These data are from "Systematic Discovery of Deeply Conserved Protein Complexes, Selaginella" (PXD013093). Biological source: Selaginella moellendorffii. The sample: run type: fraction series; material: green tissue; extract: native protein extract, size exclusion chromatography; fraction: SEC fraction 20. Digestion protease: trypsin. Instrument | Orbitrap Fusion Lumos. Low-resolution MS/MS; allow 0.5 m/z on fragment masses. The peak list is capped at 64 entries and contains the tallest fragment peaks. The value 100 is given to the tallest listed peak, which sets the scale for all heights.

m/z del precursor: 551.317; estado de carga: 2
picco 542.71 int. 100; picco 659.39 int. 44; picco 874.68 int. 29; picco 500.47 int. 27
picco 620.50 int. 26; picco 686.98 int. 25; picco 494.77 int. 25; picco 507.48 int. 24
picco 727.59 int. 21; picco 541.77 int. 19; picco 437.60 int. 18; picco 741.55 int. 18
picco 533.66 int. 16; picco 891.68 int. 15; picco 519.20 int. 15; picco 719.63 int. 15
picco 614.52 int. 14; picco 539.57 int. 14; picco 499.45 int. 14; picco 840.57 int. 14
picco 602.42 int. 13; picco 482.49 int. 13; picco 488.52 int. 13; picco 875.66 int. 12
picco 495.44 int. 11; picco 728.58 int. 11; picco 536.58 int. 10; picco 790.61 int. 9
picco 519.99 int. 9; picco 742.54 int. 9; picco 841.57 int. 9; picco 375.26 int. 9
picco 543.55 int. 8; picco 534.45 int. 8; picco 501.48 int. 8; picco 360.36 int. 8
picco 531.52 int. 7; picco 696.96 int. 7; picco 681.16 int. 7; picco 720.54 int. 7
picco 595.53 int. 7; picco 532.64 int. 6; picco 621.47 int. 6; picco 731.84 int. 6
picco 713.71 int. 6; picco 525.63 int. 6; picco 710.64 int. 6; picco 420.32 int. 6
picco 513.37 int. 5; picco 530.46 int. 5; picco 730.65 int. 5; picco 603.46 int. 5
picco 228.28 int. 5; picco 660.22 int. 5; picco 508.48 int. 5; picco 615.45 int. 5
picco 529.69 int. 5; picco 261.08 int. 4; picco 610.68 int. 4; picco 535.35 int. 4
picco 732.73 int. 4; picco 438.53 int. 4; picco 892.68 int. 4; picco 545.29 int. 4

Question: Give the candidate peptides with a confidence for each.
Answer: LPTAVLSTSGR
Conf.: 99%

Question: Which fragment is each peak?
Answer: 542.71 precursor-H2O++, 620.50 y6, 507.48 y5, 891.68 y9, 719.63 y7, 482.49 b5, 790.61 y8, 360.36 y7++, 720.54 y7 isotope, 595.53 b6, 621.47 y6 isotope, 420.32 y4, 508.48 y5 isotope, 892.68 y9 isotope

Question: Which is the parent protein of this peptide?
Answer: 26S proteasome non-ATPase regulatory subunit 1 homolog (SELMODRAFT_167705, D8R3L8), residues 826 to 836; the same sequence is also encoded elsewhere (other genes: 1).

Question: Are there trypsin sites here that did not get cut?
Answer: No, none.

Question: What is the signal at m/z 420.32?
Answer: Ion y4 is the peak at m/z 420.32: the last 4 residues (TSGR), charge 1+.

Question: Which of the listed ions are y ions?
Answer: y4, y5, y6, y7, y8 and y9.